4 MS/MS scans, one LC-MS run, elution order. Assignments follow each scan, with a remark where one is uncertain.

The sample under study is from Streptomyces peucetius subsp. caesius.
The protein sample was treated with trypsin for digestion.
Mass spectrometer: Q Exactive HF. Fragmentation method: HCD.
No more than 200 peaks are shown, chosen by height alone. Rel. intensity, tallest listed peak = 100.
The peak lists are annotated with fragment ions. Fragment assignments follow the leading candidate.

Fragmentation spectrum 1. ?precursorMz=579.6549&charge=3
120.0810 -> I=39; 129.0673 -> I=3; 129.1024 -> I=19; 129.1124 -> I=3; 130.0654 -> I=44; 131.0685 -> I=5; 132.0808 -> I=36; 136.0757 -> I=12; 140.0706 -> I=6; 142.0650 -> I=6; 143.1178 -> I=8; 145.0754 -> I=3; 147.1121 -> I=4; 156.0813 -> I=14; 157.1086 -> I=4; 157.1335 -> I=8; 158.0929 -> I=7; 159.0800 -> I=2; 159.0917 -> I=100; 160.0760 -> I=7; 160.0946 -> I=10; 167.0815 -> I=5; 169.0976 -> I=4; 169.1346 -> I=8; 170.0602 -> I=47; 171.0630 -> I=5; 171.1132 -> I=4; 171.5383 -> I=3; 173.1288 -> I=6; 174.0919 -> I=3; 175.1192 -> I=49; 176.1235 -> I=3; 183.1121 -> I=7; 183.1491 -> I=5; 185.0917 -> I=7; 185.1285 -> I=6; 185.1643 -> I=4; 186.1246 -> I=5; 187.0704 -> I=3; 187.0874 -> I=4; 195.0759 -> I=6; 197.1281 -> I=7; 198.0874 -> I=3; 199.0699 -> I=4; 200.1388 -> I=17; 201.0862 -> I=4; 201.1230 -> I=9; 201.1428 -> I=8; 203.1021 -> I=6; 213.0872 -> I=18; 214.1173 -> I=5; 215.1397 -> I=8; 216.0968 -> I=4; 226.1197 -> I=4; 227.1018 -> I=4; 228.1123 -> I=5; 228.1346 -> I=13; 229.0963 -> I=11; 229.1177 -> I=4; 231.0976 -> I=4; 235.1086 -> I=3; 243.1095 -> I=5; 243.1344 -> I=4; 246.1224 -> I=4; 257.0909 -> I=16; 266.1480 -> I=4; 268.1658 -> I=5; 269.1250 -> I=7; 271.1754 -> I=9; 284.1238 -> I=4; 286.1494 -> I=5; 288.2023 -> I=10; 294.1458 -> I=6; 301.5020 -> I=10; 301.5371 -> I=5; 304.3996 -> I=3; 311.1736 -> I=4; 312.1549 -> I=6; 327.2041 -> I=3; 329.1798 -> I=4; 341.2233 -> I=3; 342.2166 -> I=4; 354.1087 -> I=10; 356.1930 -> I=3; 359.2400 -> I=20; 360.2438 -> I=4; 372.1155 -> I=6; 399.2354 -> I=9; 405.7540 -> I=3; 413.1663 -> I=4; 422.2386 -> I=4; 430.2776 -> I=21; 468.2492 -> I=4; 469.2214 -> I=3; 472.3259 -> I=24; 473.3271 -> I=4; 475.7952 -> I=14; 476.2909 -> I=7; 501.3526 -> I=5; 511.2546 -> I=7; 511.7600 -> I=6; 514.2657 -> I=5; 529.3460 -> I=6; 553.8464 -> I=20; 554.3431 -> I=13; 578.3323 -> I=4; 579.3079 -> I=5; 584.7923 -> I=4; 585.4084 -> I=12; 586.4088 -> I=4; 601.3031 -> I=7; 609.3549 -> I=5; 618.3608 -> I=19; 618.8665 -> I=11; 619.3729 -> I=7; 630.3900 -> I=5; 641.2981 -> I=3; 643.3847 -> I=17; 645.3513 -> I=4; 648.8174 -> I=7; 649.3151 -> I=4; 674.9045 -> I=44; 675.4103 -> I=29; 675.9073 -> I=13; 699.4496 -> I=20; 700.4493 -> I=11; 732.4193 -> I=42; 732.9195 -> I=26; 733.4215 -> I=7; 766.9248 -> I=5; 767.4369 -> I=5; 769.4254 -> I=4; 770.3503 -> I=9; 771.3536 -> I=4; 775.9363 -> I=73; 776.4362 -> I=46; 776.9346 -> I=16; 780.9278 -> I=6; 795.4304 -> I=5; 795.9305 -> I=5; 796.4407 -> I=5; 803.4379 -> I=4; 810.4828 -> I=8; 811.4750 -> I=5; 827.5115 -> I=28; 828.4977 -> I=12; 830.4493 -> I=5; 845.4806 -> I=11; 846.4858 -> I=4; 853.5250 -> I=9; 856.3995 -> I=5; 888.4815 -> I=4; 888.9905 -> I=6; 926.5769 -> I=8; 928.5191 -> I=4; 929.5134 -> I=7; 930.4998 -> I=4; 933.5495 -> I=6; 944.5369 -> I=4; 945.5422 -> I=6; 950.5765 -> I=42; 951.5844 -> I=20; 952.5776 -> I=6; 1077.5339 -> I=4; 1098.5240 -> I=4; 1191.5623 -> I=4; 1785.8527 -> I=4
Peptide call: no peptide assigned

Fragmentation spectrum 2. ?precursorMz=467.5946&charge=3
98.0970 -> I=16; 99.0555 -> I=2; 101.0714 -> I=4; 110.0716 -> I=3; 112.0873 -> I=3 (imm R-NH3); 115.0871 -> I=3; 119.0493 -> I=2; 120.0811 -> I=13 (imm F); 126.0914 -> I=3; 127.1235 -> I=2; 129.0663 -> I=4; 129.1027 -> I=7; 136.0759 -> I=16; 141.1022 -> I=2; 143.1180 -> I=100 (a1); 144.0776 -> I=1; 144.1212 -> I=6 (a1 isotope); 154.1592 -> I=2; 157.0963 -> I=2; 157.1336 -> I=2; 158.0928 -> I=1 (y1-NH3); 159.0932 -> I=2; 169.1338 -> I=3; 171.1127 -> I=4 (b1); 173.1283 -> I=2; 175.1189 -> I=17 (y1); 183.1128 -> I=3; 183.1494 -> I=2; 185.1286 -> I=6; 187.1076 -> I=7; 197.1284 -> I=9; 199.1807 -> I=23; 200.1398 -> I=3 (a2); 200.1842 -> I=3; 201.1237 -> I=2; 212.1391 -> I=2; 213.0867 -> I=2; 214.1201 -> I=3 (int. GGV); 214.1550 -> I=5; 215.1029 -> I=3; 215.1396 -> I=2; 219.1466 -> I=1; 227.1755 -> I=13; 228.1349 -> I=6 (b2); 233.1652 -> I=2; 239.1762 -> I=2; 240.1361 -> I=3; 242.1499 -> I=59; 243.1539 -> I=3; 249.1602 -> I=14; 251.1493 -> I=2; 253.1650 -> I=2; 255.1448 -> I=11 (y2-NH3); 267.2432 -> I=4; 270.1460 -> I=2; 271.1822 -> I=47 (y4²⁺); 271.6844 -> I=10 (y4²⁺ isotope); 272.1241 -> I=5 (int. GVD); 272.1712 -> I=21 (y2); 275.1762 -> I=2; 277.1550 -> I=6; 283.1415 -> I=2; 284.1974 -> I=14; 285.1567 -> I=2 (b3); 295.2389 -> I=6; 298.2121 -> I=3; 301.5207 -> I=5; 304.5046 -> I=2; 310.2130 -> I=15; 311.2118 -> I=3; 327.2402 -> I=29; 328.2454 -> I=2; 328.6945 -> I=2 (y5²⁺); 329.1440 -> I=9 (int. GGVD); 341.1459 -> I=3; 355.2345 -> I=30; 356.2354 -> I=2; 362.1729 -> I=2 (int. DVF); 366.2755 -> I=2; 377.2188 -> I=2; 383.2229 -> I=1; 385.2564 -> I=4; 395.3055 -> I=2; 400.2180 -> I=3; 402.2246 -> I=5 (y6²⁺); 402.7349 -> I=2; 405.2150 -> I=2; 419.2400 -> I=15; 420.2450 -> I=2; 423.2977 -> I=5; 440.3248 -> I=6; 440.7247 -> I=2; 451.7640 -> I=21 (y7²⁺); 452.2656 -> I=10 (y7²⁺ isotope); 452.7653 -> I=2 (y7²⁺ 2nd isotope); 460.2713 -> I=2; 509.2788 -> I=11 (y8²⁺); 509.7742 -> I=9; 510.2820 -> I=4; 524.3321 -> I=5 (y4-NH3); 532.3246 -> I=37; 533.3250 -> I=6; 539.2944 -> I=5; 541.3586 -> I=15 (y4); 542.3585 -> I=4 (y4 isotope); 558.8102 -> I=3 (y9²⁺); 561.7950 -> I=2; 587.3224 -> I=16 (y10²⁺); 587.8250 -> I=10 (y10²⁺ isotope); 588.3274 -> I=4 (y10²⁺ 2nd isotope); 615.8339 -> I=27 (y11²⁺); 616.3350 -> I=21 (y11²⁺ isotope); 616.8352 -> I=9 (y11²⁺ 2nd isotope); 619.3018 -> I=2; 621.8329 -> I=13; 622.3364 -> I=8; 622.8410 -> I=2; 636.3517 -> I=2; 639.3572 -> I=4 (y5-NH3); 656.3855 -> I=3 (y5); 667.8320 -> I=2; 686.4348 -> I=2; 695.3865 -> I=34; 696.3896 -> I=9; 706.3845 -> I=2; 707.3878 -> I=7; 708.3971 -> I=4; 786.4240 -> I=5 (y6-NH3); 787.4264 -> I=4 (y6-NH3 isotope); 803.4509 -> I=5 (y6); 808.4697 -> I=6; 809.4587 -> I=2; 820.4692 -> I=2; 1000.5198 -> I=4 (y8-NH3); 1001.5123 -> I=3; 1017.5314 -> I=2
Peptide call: (cam)-LGGVDVFDLRPR (confidence 0.85)

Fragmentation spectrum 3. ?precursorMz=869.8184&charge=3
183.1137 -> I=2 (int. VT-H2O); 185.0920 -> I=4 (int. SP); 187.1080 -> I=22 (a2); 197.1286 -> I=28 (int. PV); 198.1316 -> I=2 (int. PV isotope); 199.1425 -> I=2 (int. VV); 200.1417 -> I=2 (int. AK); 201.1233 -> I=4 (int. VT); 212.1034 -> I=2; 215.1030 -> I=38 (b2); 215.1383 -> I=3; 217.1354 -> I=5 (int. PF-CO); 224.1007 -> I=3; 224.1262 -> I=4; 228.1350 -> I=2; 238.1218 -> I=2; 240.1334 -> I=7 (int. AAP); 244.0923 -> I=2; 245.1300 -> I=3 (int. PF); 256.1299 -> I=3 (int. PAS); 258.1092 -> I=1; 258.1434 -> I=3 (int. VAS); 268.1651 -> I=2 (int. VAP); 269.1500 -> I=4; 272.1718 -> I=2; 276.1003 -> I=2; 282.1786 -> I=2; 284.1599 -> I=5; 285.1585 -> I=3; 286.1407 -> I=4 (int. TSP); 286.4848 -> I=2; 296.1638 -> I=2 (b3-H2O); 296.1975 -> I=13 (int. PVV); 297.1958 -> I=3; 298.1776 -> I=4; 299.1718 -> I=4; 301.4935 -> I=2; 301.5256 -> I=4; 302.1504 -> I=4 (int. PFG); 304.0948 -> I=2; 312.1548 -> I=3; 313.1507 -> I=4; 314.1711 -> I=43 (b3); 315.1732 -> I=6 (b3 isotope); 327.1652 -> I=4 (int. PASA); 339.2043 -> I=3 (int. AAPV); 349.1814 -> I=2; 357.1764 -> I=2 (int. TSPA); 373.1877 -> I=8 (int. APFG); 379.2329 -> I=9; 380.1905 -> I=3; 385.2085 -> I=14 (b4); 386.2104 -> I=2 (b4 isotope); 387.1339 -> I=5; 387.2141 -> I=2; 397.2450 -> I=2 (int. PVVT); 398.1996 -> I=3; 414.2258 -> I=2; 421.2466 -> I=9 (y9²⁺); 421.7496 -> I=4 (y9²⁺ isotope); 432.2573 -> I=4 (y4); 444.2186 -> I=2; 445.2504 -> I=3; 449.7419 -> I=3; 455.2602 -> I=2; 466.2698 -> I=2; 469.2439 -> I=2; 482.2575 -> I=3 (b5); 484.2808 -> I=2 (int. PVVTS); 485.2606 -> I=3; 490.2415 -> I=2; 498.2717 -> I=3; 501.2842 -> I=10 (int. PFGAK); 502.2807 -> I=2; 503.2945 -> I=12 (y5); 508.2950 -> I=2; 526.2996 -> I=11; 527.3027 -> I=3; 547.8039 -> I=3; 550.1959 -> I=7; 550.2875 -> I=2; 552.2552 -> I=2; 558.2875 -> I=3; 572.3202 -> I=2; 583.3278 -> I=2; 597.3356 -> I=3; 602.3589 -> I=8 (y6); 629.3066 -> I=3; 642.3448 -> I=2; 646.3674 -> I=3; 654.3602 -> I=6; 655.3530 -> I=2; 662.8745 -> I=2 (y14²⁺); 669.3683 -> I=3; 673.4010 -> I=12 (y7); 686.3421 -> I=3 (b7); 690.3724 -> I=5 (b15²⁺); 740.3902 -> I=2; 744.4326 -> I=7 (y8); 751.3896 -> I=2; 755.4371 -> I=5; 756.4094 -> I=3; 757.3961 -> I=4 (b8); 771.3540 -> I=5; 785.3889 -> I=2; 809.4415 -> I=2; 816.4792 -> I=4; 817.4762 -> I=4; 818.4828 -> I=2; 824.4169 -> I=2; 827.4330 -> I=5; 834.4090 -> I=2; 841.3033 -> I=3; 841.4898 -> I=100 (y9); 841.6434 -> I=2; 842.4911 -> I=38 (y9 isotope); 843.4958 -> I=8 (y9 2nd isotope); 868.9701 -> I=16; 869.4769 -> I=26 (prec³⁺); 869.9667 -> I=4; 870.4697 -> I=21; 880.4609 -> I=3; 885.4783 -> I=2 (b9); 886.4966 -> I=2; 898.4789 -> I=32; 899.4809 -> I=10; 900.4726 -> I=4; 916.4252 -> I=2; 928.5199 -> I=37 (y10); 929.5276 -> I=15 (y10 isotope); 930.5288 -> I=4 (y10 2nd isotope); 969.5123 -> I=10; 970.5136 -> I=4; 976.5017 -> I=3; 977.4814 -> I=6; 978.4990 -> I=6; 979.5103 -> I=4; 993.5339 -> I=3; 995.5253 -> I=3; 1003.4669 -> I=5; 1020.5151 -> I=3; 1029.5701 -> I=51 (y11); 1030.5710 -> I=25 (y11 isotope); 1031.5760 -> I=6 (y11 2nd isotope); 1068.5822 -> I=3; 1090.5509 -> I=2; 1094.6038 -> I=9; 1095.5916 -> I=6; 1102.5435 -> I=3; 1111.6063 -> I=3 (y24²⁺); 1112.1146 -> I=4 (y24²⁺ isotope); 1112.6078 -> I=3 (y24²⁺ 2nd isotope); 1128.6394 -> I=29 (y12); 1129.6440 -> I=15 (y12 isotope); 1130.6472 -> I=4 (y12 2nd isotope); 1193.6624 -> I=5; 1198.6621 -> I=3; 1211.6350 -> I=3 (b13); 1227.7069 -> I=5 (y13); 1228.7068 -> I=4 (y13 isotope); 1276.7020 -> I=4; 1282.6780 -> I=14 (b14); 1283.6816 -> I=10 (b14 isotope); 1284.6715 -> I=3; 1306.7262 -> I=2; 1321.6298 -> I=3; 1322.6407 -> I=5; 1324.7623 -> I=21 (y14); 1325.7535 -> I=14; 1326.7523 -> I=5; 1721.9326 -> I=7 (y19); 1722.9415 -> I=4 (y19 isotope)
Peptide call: DVVAPFGAKPASAAPVVTSPAAVASAVR isolated at M+1 (confidence 0.99)

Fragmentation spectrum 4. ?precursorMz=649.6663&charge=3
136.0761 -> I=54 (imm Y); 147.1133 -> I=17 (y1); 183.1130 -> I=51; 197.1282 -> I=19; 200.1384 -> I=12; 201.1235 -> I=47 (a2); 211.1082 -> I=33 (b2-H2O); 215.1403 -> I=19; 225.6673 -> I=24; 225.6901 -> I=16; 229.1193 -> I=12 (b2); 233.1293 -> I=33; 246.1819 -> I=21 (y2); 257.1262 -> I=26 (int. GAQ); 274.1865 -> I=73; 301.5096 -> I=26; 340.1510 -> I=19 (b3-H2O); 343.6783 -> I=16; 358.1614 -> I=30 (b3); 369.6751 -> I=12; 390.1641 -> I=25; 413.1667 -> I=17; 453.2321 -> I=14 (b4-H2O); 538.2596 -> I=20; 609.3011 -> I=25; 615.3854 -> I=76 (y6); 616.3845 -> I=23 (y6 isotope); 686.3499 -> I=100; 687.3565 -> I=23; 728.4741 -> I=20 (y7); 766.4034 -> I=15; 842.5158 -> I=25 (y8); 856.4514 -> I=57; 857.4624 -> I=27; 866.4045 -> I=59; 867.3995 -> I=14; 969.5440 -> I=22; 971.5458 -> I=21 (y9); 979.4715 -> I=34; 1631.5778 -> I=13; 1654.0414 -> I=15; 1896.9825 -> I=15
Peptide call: EVEIEDPYENLGAQLVK isolated at M+1 (confidence 0.99)